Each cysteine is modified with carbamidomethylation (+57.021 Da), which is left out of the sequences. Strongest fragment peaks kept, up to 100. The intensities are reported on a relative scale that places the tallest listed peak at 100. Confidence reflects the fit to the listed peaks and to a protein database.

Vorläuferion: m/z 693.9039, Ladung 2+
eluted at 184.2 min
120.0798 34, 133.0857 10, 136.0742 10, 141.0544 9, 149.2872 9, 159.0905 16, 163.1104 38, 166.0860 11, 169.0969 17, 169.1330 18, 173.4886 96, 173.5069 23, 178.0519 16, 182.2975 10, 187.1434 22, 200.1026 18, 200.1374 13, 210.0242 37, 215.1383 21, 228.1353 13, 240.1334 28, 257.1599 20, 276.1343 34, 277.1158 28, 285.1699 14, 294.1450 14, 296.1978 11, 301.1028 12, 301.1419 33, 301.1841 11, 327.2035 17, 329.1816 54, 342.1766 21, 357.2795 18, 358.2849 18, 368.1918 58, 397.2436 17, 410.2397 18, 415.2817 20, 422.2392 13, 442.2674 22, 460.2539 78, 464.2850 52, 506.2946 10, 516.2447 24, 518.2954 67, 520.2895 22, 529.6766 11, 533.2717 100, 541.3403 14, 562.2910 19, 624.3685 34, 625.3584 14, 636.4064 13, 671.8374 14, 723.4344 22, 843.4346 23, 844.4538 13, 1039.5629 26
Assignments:
ion	m/z
y1	166.0860
y2	294.1450
y5	533.2717
b2	215.1383
b3	329.1816
b4	442.2674
b5	541.3403
y2-18	276.1343
y2-17	277.1158
y5-17	516.2447
b6-18	636.4064
b7-18	723.4344
a2	187.1434
a3	301.1841
int. PAA	240.1334
int. NLV	327.2035
int. PAAQ	368.1918
immonium F	120.0798
Possible sequences:
- TLNLVLSLPAAQF - 99%
Modifications: none | Molecular formula: C65H107N15O18 | Theoretical neutral mass: 1385.7919 Da | Precursor mass error: +1.0 ppm | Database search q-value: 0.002 | Source protein: TraB domain-containing protein (Trabd, Q99JY4) | Organism: Mus musculus | Peptide ends: one end was not made by the enzyme

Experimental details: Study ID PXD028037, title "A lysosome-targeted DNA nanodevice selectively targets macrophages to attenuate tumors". The sample was taken from Mus musculus. Protease: trypsin. Setup: Orbitrap Fusion Lumos, HCD.